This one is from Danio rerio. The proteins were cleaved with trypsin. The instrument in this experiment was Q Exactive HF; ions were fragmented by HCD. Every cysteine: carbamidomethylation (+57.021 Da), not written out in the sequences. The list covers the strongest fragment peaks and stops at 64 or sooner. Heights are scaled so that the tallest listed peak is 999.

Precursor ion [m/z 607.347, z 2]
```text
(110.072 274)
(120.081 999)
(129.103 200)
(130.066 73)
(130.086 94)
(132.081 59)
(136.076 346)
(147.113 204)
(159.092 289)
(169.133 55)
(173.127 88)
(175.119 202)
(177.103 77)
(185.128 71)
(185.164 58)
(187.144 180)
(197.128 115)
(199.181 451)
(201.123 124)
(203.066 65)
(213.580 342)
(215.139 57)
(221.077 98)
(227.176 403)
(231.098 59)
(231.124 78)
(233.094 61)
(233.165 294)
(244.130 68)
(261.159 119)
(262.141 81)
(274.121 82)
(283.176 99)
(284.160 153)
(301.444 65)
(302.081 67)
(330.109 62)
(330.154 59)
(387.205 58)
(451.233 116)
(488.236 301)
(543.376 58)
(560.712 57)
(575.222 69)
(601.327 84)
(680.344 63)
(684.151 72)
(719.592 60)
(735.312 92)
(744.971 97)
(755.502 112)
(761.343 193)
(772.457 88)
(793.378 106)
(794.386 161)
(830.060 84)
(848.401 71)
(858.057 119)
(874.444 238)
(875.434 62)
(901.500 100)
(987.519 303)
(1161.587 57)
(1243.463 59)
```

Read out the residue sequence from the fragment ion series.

From precursor m/z 607.347 and charge 2+, the neutral mass comes to 1212.679 Da.

y fragments, read from the C-terminus, starting with one water and one proton (19.018):
y1 147.113: +128.095 = K
y2 262.141: +115.028 = D
y4 488.236: +226.095 = maybe E + P; order not shown
y5 601.327: +113.091 = L/I
y6 761.343: +160.016 = C(+57.02)
y7 874.444: +113.101 = L/I
y8 987.519: +113.075 = L/I
From: last y ion; to: whole peptide (MH+); difference: 226.17 = tentatively L/I + L/I

Sequence with mass gaps: [gap 226.17]LLCL[gap 226.095]DK. Read L as L or I.

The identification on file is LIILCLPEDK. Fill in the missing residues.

The gap of 226.17 is LI, calculated 226.168.
The gap of 226.095 is PE, calculated 226.095.
The whole peptide comes to 1212.679 Da, against 1212.679 measured.

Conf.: 0.99
Ion assignments: 199.181 a2, 227.176 b2, 987.519 y8, 488.236 y4, 874.444 y7, 147.113 y1, 129.103 y1-H2O, 761.343 y6, 130.086 y1-NH3, 601.327 y5, 262.141 y2, 244.130 y2-H2O, 387.205 int(ILC)